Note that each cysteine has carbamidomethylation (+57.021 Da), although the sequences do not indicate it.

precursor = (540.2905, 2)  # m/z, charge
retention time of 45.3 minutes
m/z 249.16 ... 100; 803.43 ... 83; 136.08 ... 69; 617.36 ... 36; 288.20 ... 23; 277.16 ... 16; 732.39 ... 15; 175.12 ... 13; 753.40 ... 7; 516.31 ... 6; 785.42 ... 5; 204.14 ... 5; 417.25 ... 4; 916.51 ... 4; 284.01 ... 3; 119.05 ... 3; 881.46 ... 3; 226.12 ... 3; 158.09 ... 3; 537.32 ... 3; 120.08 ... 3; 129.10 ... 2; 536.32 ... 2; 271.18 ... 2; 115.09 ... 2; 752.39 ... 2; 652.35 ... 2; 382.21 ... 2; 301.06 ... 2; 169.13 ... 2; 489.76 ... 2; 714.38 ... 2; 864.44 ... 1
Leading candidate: YIAN[Deamidated]TVELR - 99%
PTMs: deamidation on N4
Bond coverage: 8 of 8
Residues whose order the peaks leave open: none
Peaks accounted for: 136.08 Imm-Y; 158.09 y1-NH3; 175.12 y1; 249.16 a2; 271.18 y2-NH3; 277.16 b2; 288.20 y2; 417.25 y3; 516.31 y4; 617.36 y5; 714.38 y6-H2O; 732.39 y6; 785.42 y7-H2O; 803.43 y7; 916.51 y8

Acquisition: The sample originates from Homo sapiens. Digested with trypsin. MS/MS fragmentation: HCD.